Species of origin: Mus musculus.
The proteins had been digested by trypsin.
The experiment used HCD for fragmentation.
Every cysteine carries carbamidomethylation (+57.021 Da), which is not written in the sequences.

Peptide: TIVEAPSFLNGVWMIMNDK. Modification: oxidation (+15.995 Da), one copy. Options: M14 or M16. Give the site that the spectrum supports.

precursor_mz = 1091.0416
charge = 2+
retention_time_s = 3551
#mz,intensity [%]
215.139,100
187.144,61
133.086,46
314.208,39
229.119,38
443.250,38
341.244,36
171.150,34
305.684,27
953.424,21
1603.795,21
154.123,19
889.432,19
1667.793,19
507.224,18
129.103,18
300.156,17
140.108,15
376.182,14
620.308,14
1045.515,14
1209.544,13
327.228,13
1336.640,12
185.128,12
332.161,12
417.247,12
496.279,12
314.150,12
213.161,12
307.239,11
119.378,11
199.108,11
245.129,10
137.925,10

site: M14 | peptide: TIVEAPSFLNGVWM[+15.9949]IMNDK. With the modification on M14 there is a fit to y4 at 507.224 and y5 at 620.308; with it on M16 there is not.

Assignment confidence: almost certain
Ion assignments: y3 (376.182), y4 (507.224), y5 (620.308), y7 (953.424), y11 (1336.640), y14 (1667.793), b2 (215.139), b3 (314.208), b4 (443.250), y1-H2O (129.103), y9-CH4SO (1045.515), y14-CH4SO (1603.795), b5-H2O (496.279), a2 (187.144), internal IV (213.161), internal VE (229.119), internal VEA (300.156), internal PSF-H2O (314.150), internal PSF (332.161)